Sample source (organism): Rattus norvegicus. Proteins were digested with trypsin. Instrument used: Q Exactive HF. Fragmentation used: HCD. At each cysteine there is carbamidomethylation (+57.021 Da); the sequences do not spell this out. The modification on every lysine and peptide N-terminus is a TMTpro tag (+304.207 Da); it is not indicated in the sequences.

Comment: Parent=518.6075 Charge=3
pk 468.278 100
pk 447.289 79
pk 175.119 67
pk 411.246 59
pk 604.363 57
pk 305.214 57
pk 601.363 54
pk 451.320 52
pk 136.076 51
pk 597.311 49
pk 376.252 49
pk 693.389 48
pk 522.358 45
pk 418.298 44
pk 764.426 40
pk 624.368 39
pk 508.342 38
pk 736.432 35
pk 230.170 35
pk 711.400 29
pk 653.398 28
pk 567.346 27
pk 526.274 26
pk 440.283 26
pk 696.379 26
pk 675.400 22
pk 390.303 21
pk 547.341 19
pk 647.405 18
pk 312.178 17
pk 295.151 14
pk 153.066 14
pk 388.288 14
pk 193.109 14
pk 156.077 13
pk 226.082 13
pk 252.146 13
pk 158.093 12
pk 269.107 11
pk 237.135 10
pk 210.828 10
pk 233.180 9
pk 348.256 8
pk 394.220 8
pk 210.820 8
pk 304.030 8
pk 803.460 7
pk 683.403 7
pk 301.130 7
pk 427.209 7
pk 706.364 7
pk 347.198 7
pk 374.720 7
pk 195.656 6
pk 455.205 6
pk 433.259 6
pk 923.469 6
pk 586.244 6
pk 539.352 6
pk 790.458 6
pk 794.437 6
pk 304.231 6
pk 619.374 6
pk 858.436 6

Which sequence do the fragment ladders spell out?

The precursor sits at m/z 518.6075 with charge 3+, so the neutral mass is 1552.801 Da.

y ions read from the C-terminal end; the starting point is water plus a proton (19.018):
y1 175.119: +156.101 = R
y2 312.178: +137.059 = H
y3 411.246: +99.068 = V
y4 526.274: +115.028 = D
y5 597.311: +71.037 = A
y6 696.379: +99.068 = V
From the last y ion up to MH+: 857.43 = an unread stretch

From the N-terminus, the b series, with one proton (1.007) as its origin:
b1 468.278: +467.271 = Y with the terminal +304.21
b2 567.346: +99.068 = V
b3 624.368: +57.022 = G
b4 711.400: +87.032 = S
b5 858.436: +147.036 = M(+15.99)

Result: YVGSM[+15.9949]VADVHR, 1552.799 Da (calculated).

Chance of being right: 99%
Fragment assignments: y1 at 175.119, y2 at 312.178, y3 at 411.246, y4 at 526.274, y5 at 597.311, y6 at 696.379, b1 at 468.278, b2 at 567.346, b3 at 624.368, b4 at 711.400, b5 at 858.436, y1-NH3 at 158.093, y2-NH3 at 295.151, y3-NH3 at 394.220, y9-CH4SO at 923.469, b4-H2O at 693.389, b5-CH4SO at 794.437, a1 at 440.283, a2 at 539.352, a4 at 683.403, imm Y at 136.076, whole tag at 305.214
Likely interfering peptide: AAPGYHMAK/3 at m/z 518.63, with b2 at 447.289, y1 at 451.320, y2 at 522.358, b4 at 601.363, y3 at 653.398, b5 at 764.426, y4 at 790.458